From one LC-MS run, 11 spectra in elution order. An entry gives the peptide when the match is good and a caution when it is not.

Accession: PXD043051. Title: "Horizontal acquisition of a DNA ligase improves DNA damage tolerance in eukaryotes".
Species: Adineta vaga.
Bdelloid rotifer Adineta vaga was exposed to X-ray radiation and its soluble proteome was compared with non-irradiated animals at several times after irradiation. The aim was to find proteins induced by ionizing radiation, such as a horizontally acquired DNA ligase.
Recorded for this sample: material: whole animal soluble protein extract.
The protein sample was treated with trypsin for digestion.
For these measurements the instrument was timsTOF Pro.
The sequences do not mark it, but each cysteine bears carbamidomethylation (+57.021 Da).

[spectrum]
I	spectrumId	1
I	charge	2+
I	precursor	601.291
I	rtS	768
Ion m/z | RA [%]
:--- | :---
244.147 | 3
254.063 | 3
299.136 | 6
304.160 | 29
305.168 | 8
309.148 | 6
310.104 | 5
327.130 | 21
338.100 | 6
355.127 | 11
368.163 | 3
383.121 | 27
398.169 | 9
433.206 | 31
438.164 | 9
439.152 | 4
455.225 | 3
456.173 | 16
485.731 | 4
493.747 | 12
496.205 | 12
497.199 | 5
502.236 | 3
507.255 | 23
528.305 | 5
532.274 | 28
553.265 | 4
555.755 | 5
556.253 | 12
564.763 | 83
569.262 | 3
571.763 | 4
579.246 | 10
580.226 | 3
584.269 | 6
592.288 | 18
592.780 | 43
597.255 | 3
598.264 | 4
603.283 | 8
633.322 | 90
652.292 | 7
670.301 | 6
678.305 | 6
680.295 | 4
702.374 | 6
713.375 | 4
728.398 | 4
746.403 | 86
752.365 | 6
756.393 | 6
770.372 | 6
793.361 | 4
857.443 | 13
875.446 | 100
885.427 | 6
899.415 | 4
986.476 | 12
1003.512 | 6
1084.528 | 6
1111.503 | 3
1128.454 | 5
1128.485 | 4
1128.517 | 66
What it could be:
1. T[Dehydrated]DQELTVEER 55%
2. TD[Dehydrated]QELTVEER 30%
The doubt is over which residue is modified.
Assignments under the best match: 875.446 (y7), 633.322 (y5), 746.403 (y6), 592.780 (p-NH3++), 433.206 (y3), 304.160 (y2), 532.274 (y4), 327.130 (b3), 592.288 (p-H2O++), 456.173 (b4), 857.443 (y7-H2O), 986.476 (y8-NH3), 493.747 (y8-NH3++), 438.164 (b4-H2O), 652.292 (b6-H2O), 670.301 (b6), 1003.512 (y8), 299.136 (a3), 310.104 (b3-NH3), 728.398 (y6-H2O), 439.152 (b4-NH3), 569.262 (b5)

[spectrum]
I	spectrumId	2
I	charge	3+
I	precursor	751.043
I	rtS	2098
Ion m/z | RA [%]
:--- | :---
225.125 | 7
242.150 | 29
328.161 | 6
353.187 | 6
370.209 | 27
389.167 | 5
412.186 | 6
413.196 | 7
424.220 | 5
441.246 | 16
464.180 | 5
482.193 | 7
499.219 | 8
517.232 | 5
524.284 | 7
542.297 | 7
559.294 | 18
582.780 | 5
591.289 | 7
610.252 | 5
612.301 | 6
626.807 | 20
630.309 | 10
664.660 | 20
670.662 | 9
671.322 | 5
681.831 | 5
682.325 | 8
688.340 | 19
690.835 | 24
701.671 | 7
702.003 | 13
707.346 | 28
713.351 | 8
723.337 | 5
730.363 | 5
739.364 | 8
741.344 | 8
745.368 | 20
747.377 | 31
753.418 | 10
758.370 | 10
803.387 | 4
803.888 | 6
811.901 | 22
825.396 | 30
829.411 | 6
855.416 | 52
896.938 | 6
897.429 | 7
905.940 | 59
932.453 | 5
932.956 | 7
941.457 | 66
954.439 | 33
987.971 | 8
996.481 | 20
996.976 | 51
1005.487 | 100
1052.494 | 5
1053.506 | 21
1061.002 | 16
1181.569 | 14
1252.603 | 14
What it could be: unassigned

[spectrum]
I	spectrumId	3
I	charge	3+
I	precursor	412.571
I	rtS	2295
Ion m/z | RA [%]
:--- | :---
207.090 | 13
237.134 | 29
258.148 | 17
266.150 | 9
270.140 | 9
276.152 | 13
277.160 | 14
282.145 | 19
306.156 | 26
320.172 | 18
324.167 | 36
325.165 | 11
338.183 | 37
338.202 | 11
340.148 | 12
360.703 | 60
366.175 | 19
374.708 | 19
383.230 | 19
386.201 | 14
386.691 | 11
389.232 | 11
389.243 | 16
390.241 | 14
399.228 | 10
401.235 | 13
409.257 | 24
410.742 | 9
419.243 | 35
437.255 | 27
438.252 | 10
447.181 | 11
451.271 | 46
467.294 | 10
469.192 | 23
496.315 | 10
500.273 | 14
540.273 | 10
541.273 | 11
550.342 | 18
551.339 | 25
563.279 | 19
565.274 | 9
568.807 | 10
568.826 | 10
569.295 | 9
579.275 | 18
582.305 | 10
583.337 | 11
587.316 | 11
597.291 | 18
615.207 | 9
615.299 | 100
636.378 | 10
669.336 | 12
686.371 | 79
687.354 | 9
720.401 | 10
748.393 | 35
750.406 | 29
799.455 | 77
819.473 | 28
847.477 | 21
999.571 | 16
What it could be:
1. VHSLLVSE[Dehydrated]LEK 50%
2. VHSLLVS[Dehydrated]ELEK 40%
The doubt is over which residue is modified.
Assignments under the best match: 686.371 (y6), 799.455 (y7), 451.271 (int HSLL), 338.183 (int HSL), 324.167 (b3), 419.243 (b4-H2O), 237.134 (b2), 819.473 (a8), 437.255 (b4), 306.156 (b3-H2O), 409.257 (a4), 847.477 (b8), 320.172 (int HSL-H2O), 550.342 (b5), 258.148 (y2-H2O), 999.571 (y9), 389.243 (y3), 500.273 (y4), 276.152 (y2), 669.336 (y6-NH3), 568.826 (y10++), 569.295 (y5-H2O)

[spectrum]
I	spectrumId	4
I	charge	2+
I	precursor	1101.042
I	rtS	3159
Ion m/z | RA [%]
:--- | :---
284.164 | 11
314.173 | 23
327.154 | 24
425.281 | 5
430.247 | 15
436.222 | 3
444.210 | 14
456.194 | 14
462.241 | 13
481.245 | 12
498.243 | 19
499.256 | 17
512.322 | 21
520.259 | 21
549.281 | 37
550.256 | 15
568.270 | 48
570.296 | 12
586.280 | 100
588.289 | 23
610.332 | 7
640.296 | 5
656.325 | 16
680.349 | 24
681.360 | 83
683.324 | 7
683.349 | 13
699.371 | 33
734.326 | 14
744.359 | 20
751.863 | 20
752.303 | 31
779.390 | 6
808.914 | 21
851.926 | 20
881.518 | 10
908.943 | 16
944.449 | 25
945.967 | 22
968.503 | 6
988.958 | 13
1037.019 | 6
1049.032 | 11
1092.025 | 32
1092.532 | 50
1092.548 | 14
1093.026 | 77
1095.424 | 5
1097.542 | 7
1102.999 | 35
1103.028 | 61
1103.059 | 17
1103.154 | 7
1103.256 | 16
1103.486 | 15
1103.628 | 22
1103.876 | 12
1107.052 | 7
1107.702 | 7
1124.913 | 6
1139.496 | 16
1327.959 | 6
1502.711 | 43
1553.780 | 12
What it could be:
1. EIAANSIPASE[Methyl]HSTMVSWTR 35%
Assignments: 586.280 (b6), 681.360 (b7-H2O), 1093.026 (p-NH3++ 13C), 1092.532 (p-NH3++), 568.270 (b6-H2O), 1502.711 (y13), 549.281 (y4), 699.371 (b7), 1092.025 (p-H2O++), 944.449 (y17++), 314.173 (b3), 751.863 (y13++), 851.926 (y15++), 499.256 (b5), 908.943 (y16++), 462.241 (y3), 481.245 (b5-H2O), 1097.542 (b11), 779.390 (y6)

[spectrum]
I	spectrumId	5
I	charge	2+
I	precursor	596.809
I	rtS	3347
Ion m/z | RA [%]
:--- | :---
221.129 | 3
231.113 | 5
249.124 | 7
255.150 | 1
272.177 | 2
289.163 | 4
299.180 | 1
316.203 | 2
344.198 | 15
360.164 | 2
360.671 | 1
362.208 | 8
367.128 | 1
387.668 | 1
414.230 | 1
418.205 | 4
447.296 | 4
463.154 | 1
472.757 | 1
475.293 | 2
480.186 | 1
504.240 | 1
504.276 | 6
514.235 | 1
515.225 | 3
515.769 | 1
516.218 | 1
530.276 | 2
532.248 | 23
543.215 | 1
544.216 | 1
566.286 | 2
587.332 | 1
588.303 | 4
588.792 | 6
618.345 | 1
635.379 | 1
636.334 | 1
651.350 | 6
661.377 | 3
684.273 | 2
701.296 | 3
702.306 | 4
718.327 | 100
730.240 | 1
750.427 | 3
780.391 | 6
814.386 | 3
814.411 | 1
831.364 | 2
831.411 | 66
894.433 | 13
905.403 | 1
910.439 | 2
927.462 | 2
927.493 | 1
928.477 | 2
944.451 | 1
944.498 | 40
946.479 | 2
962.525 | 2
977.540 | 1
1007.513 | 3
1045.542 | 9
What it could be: no peptide assigned

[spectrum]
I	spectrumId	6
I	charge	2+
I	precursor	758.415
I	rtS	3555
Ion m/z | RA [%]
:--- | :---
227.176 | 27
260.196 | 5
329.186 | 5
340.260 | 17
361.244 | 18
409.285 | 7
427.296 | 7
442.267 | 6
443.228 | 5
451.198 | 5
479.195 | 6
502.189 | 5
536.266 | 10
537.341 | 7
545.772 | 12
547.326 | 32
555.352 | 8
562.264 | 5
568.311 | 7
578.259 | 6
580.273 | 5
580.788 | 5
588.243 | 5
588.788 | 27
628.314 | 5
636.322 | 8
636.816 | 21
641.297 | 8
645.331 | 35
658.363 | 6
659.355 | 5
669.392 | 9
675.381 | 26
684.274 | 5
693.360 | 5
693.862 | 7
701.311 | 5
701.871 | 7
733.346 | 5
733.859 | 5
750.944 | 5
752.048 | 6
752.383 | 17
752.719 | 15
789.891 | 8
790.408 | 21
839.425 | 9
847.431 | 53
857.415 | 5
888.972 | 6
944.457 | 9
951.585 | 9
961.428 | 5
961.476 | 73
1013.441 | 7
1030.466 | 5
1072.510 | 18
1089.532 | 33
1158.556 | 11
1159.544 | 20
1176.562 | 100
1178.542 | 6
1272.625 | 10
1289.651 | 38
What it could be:
1. LIISQNGDRW[Oxidation]GLK 70%
Assignments: 1176.562 (y10), 961.476 (y8), 847.431 (y7), 1289.651 (y11), 645.331 (y11++), 1089.532 (y9), 588.788 (y10++), 227.176 (b2), 675.381 (y5), 790.408 (y6), 636.816 (y11-NH3++), 1159.544 (y10-NH3), 1072.510 (y9-NH3), 340.260 (b3), 1158.556 (y10-H2O), 536.266 (y9-H2O++), 1272.625 (y11-NH3), 944.457 (y8-NH3), 669.392 (b6), 555.352 (b5), 636.322 (y11-H2O++), 409.285 (b4-H2O), 701.871 (y12++), 693.862 (y12-NH3++ 13C), 427.296 (b4), 537.341 (b5-H2O), 658.363 (y5-NH3), 442.267 (int IISQ), 580.273 (y10-NH3++), 693.360 (y12-NH3++), 260.196 (y2)

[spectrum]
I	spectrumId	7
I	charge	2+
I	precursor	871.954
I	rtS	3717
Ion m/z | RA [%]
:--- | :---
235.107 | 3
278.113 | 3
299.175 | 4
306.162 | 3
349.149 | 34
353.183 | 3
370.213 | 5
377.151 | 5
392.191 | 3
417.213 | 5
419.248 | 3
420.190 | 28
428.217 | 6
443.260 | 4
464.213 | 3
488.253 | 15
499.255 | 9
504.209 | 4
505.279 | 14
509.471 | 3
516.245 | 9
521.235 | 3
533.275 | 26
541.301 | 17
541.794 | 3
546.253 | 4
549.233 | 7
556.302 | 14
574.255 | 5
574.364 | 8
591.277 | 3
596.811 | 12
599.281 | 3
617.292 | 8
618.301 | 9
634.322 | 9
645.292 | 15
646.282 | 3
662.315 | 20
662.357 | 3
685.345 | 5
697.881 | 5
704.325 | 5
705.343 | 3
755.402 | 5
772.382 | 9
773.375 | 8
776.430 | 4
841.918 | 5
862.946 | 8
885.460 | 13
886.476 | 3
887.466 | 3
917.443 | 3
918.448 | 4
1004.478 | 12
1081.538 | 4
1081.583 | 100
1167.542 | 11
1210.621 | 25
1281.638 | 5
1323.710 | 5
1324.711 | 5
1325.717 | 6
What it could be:
1. VLFTLYSNVSENAQR via the M+2 peak 85%
Assignments: 488.253 (y4), 1004.478 (y9), 1167.542 (y10), 618.301 (y5 13C), 617.292 (y5), 574.364 (b5), 704.325 (y6), 443.260 (b4-H2O), 918.448 (y8 13C), 917.443 (y8), 599.281 (y5-H2O)

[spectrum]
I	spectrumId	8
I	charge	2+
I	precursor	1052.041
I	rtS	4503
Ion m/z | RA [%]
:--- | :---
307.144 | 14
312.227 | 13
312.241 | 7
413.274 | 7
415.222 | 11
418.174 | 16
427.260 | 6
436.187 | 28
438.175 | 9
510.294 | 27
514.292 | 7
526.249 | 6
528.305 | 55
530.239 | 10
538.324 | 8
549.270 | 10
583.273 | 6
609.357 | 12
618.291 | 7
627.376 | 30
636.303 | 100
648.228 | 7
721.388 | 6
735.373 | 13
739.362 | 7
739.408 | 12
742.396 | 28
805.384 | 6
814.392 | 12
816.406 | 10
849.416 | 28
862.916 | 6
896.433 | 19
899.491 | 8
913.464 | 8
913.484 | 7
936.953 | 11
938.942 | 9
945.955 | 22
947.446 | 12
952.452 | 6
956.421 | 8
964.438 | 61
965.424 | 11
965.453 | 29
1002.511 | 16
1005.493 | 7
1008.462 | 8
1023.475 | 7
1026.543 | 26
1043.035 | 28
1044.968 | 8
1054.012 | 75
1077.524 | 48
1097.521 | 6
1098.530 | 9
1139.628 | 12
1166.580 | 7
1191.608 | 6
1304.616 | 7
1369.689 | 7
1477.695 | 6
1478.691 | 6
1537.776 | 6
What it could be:
1. VIVTDVDGNLIDNVSVE[Methyl]CK 25%
Assignments: 636.303 (y5), 964.438 (y8), 528.305 (b5), 1077.524 (y9), 627.376 (b6), 1043.035 (p-H2O++), 849.416 (y7), 742.396 (b7), 510.294 (b5-H2O), 1026.543 (b10), 945.955 (y17++), 896.433 (y16++), 1002.511 (y18++), 307.144 (y2), 312.227 (b3), 735.373 (y6), 609.357 (b6-H2O), 1139.628 (b11), 415.222 (int VTDV), 936.953 (y17-H2O++), 549.270 (y4), 913.464 (b9), 618.291 (y5-H2O), 413.274 (b4), 1537.776 (b15-NH3)

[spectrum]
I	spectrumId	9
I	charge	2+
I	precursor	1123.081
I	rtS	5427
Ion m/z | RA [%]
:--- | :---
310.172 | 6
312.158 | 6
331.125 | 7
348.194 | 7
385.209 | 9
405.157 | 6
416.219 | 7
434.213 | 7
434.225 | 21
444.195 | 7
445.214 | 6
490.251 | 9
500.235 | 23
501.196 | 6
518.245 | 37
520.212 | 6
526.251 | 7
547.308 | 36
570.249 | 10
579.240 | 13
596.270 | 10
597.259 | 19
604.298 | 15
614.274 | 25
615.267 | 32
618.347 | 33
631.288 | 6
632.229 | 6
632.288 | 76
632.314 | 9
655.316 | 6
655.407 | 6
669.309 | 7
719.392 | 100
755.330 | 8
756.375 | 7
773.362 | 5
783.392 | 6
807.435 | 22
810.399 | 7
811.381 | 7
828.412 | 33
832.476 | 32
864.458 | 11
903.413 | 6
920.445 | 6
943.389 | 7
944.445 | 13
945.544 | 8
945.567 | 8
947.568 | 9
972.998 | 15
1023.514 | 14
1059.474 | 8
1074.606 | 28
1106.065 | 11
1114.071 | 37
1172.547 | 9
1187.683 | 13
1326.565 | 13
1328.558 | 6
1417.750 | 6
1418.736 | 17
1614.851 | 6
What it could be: not identified

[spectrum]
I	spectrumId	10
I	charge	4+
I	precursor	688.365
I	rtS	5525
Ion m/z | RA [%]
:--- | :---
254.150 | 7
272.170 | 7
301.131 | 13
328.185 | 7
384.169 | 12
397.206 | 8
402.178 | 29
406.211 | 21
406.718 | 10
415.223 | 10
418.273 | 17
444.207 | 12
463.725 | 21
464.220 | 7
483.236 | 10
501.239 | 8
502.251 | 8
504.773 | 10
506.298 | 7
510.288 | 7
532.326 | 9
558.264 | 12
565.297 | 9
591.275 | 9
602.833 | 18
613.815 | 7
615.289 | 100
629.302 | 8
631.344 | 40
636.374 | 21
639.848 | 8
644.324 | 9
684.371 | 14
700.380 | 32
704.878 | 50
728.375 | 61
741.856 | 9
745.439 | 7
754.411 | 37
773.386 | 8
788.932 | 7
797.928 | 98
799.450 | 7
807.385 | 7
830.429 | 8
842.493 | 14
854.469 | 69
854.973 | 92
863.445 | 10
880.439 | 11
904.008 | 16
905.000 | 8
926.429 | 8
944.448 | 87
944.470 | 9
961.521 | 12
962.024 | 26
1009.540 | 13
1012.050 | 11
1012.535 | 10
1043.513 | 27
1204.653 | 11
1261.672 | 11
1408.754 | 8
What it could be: none found

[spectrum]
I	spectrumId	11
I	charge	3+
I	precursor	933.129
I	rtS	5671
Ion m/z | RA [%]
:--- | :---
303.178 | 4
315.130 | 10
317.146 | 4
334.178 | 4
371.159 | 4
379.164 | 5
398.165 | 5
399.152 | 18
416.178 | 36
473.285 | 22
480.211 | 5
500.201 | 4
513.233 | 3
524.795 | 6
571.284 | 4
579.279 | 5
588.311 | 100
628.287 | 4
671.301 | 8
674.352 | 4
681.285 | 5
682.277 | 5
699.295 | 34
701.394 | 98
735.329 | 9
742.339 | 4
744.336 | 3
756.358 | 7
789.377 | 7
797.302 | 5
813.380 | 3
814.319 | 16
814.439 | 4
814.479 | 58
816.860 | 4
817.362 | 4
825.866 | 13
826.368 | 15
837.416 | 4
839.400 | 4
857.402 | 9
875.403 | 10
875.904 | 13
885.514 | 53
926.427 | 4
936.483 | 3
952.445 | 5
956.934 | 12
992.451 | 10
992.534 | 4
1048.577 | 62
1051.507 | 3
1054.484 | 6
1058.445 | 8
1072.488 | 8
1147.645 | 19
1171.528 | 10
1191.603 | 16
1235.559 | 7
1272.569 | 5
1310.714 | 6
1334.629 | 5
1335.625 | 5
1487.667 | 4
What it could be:
1. GQETPGEDPFLTSQYVYALIN[Deamidated]GLQR 99%
Assignments: 588.311 (y5), 701.394 (y6), 1048.577 (y9), 814.479 (y7), 885.514 (y8), 416.178 (b4), 699.295 (b7), 473.285 (y4), 1147.645 (y10), 399.152 (b4-NH3), 1191.603 (y21++), 814.319 (b8), 315.130 (b3), 1171.528 (b11), 1058.445 (b10), 671.301 (a7), 1310.714 (y11), 524.795 (y9++), 398.165 (b4-H2O), 681.285 (b7-H2O), 1272.569 (b12), 480.211 (int TSQY), 379.164 (int SQY), 797.302 (b8-NH3), 992.534 (y17++), 334.178 (int VYA), 571.284 (y5-NH3), 674.352 (int PFLTSQ), 303.178 (y2), 1487.667 (b14), 317.146 (int TSQ), 513.233 (b5)